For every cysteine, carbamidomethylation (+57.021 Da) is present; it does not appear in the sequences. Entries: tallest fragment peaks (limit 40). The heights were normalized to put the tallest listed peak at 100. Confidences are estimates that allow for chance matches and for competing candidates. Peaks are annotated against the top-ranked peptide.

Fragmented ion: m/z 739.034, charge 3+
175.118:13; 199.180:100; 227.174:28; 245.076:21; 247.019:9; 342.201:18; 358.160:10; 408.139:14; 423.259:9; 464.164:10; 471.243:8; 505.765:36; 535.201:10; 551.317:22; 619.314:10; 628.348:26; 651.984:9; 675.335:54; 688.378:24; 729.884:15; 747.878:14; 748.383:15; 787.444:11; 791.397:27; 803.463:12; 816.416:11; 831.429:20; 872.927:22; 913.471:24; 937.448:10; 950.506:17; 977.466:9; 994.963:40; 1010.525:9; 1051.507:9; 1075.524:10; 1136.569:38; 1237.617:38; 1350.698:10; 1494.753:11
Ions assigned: 199.18 -> a(2), 994.96 -> y(18)^2, 1237.62 -> y(11), 227.17 -> b(2), 791.40 -> y(15)^2, 688.38 -> y(6), 551.32 -> y(5), 872.93 -> y(16)^2, 245.08 -> int DE, 342.20 -> b(3), 950.51 -> y(8), 748.38 -> y(14)^2+i, 747.88 -> y(14)^2, 408.14 -> int DEY, 787.44 -> y(7), 1494.75 -> y(14), 358.16 -> int IDE, 1350.70 -> y(12), 937.45 -> y(17)^2, 619.31 -> y(11)^2, 423.26 -> y(3), 1051.51 -> y(19)^2, 471.24 -> b(4)
Rank 1: IIDEYSGSLTGEYVHGAYLK [0.99]
Mods: none
Bonds covered: 13 of 19
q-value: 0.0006
Measured neutral mass: 2214.080 Da
Specificity: one end was not made by the enzyme

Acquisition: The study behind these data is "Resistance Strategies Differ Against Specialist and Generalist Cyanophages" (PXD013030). The protease here was trypsin. Fragmentation: HCD; instrument: Q Exactive.